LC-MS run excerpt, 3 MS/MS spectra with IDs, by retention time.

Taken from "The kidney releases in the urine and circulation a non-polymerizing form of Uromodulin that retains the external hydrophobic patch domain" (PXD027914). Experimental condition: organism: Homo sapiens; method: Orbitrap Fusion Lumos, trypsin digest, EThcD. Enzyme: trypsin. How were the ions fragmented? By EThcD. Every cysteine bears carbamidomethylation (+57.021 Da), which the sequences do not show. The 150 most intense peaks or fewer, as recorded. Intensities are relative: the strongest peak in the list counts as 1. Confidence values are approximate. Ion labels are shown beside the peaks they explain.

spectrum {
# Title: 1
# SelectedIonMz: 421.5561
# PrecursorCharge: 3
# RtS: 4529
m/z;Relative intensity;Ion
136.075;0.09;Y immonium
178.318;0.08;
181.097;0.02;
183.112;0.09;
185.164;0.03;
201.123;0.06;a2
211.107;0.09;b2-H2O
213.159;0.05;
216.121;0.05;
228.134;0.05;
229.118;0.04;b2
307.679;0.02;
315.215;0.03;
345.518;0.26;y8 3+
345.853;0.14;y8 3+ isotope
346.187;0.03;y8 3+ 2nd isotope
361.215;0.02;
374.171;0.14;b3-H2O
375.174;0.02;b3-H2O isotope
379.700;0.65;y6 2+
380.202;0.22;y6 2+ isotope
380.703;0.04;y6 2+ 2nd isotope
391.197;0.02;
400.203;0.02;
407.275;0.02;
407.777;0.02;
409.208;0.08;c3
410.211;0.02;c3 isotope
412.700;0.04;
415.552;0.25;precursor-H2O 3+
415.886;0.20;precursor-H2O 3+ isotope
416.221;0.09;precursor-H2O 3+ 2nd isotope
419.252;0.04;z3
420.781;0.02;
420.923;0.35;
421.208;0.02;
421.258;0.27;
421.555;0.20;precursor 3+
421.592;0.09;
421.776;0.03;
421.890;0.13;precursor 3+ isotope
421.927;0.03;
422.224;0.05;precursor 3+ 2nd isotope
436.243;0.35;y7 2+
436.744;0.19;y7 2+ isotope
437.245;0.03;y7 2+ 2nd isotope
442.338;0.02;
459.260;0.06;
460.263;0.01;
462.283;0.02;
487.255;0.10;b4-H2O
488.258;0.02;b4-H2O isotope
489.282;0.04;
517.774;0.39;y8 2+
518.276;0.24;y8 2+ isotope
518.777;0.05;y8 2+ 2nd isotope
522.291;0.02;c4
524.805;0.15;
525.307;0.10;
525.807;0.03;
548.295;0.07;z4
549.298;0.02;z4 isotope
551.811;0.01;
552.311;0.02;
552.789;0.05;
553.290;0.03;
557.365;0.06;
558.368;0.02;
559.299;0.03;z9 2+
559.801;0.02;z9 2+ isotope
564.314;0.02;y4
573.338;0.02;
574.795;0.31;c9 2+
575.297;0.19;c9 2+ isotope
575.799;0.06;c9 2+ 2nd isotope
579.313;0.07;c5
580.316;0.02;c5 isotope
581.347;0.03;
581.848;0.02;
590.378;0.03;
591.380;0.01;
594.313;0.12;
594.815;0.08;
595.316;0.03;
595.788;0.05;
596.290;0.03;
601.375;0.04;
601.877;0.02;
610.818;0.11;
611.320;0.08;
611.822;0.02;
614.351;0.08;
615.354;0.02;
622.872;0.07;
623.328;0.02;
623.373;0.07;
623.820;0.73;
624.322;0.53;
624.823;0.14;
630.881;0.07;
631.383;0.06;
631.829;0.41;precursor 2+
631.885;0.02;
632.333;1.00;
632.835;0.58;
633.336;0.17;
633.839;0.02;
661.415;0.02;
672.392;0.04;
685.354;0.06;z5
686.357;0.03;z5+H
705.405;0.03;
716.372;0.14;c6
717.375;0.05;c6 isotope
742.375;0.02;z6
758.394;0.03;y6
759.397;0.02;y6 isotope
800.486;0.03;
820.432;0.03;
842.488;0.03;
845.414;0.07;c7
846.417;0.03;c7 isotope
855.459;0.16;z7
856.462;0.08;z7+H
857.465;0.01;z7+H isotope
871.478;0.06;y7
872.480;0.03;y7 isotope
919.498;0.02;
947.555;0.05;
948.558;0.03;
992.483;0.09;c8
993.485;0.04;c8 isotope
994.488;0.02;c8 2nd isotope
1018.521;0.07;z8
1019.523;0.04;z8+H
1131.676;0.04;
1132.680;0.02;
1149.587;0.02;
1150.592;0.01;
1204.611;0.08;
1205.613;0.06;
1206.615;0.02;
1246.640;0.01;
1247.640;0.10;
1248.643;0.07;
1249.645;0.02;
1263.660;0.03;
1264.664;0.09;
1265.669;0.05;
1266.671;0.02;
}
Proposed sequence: EVYLGHEFRL (prob. 99%)

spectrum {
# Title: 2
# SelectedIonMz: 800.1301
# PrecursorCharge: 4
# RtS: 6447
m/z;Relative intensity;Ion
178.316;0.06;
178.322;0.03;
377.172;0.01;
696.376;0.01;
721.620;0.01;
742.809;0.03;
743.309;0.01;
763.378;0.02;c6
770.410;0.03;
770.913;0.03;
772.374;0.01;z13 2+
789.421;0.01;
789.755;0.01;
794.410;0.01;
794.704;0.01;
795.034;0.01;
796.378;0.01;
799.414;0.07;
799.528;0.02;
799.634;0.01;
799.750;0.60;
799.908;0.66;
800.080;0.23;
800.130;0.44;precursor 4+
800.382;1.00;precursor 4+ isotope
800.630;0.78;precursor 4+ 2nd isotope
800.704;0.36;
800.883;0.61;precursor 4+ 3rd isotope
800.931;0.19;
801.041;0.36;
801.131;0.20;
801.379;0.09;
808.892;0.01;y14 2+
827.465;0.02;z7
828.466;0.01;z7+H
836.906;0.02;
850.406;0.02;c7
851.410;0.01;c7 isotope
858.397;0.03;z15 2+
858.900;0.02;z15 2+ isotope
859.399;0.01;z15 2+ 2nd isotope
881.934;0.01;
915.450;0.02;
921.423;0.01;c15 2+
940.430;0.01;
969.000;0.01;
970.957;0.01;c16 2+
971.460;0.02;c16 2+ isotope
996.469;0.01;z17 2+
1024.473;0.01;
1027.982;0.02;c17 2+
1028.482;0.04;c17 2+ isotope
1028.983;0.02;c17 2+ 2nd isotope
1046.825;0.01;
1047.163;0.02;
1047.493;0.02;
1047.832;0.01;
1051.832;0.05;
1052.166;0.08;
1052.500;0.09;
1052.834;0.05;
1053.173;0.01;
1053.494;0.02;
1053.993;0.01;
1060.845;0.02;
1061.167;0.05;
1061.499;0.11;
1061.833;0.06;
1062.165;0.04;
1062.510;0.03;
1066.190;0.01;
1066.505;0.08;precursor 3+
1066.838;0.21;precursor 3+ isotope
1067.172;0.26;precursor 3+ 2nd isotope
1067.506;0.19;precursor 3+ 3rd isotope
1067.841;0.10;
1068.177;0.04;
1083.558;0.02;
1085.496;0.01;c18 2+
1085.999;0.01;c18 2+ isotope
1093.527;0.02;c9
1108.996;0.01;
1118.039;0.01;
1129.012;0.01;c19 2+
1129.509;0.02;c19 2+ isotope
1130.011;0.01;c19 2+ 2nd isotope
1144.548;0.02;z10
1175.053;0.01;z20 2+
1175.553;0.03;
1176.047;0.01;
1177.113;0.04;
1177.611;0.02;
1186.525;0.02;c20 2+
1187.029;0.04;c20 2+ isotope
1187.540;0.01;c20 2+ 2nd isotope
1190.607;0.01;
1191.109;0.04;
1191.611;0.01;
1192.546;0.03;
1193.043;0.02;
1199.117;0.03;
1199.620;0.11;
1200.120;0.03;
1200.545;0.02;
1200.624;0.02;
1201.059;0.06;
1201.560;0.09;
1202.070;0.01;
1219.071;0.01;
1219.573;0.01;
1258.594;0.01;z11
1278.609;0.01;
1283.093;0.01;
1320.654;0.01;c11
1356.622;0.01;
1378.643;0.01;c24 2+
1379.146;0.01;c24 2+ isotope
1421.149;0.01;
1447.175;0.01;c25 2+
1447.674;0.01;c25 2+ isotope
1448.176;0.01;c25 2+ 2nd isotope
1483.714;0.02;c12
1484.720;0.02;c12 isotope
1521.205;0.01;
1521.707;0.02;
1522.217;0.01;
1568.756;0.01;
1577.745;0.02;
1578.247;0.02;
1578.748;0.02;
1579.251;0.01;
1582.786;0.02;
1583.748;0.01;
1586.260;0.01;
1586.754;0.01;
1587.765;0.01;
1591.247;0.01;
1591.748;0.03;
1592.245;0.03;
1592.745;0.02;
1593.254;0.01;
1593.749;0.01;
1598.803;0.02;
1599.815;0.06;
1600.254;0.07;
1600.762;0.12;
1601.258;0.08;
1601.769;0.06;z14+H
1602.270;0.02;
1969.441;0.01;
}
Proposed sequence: LQTQM(+15.99)QSDKNIYDGWVNDSDLIGTHFR (prob. 99%)

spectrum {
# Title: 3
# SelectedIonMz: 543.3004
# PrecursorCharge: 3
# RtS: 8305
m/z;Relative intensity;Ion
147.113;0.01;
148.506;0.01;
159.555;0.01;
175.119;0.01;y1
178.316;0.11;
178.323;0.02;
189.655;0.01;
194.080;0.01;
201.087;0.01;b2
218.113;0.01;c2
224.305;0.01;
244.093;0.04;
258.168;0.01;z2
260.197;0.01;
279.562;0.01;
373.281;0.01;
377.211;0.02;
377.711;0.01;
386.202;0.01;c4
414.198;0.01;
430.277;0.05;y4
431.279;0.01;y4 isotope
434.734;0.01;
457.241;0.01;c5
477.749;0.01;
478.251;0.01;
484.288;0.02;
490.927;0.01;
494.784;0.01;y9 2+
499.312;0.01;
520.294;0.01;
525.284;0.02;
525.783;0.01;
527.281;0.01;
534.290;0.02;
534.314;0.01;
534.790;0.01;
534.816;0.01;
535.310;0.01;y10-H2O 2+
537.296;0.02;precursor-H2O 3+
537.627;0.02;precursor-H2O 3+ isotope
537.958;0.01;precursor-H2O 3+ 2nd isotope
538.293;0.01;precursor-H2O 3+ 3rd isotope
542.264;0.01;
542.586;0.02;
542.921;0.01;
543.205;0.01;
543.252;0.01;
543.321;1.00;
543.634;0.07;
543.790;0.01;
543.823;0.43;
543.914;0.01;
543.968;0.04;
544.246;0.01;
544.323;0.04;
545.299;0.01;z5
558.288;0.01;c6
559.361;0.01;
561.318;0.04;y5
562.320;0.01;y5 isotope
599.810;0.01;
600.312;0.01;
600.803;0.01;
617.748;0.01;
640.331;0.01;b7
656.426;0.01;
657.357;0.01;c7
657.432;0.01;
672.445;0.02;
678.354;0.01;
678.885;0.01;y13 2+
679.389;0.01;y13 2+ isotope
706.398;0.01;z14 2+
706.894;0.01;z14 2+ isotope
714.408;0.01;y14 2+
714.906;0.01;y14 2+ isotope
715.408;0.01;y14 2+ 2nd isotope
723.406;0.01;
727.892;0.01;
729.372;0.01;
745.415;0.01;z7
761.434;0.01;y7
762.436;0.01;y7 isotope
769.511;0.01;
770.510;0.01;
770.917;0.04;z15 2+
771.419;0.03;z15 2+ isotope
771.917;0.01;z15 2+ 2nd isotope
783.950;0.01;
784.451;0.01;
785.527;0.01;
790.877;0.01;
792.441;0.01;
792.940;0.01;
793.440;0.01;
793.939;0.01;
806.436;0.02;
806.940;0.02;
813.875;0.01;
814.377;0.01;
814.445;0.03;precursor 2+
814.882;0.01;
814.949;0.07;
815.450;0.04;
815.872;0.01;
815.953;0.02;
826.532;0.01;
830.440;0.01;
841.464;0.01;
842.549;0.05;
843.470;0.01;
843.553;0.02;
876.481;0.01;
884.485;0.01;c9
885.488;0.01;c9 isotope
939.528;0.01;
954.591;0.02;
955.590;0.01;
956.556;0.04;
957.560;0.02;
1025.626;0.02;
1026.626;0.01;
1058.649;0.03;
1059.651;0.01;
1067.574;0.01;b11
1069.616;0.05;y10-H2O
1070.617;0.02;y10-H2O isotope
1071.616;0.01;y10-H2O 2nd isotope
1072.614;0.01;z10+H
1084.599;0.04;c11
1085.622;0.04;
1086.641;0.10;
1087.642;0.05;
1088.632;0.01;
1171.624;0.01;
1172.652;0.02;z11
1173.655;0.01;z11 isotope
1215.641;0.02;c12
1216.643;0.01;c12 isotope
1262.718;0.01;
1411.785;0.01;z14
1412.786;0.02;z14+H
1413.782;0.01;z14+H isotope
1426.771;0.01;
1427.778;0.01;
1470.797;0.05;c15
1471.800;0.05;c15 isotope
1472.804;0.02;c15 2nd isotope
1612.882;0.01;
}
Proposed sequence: AEAPATVLNSLMGVVR (prob. 99%)